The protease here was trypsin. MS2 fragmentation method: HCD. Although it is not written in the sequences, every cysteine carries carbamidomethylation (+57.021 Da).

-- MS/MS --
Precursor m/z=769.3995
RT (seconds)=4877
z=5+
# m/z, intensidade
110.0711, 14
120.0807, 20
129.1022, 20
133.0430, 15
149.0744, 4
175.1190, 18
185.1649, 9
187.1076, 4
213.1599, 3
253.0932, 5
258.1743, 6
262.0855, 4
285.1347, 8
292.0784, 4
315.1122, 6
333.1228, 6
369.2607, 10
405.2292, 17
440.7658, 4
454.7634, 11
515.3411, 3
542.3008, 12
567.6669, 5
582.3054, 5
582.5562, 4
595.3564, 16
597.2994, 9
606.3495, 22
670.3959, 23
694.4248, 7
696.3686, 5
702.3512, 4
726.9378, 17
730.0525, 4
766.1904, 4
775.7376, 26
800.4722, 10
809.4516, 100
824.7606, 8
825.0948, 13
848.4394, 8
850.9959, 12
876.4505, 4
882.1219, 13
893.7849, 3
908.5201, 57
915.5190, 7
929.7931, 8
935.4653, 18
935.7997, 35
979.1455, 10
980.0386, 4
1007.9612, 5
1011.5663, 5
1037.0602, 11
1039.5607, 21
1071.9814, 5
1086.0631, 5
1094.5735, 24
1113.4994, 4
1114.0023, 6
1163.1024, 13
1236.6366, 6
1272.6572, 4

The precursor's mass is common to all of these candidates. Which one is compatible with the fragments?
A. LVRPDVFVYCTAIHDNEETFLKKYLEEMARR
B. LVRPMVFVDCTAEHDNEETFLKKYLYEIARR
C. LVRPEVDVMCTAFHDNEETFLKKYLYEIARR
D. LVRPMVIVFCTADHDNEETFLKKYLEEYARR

C; LVRPEVDVMCTAFHDNEETFLKKYLYEIARR. Ion matches (b and y): 3 for A, 20 for B, 33 for C and 4 for D.

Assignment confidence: 90%
Peak annotations: b7 809.4516 | b8 908.5201 | y22+++ M+1 935.7997 | y18+++ 775.7376 | y17++ 1094.5735 | y10++ 670.3959 | y9++ 606.3495 | b9 1039.5607 | Imm-F 120.0807 | y22+++ 935.4653 | y1 175.1190 | y11++ 726.9378 | b7++ 405.2292 | b5 595.3564 | Imm-C(cam) 133.0430 | Imm-H 110.0711 | y19+++ M+1 825.0948 | y18++ 1163.1024 | y21+++ 882.1219 | y13++ 850.9959 | y8++ 542.3008 | y16++ 1037.0602 | b8++ 454.7634 | y12++ 800.4722 | y23+++ 979.1455 | b3 369.2607 | a2 185.1649 | y20+++ 848.4394 | int. FH 285.1347 | y19+++ 824.7606 | b6 694.4248 | y14++ 915.5190 | int. CTA 333.1228 | y4++ 258.1743 | b19-NH3++ 1114.0023 | y19++ 1236.6366 | int. CTA-H2O 315.1122 | y13+++ 567.6669 | int. HD 253.0932 | y17-NH3++ 1086.0631 | b18++ 1071.9814 | a9 1011.5663 | y17+++ 730.0525 | int. CT 262.0855 | b19-H2O++ 1113.4994 | y15++ 980.0386 | int. MC 292.0784 | y4 515.3411 | b2 213.1599